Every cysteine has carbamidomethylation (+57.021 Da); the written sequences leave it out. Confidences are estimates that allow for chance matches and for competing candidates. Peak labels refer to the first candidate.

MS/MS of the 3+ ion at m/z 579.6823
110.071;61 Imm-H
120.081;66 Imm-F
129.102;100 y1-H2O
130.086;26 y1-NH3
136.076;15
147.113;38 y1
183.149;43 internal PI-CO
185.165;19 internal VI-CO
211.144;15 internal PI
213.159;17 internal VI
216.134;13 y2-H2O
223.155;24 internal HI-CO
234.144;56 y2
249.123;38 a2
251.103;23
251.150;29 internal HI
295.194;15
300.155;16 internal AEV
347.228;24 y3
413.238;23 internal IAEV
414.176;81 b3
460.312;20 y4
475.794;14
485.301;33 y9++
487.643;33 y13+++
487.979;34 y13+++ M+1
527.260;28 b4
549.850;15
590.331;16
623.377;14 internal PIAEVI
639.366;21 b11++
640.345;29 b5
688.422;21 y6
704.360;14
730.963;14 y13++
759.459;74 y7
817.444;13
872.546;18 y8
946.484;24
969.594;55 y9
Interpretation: FEHILKPIAEVIISK (very high)
Modifications: none | Formula: C83H137N19O21 | Calculated monoisotopic mass: 1736.0236 Da | Precursor mass error: +0.8 ppm | Matched intensity: 88% | Bond coverage: 12 of 14 | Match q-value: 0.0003

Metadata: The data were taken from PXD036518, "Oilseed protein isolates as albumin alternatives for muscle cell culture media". Conditions of this sample: organism: Brassica napus; material: rapeseed protein isolate; extract: alkaline extraction, acid precipitation, soluble at pH 7.2, ultrafiltration 3 kDa. Protein cleavage by trypsin. Setup: Orbitrap Exploris 480, HCD.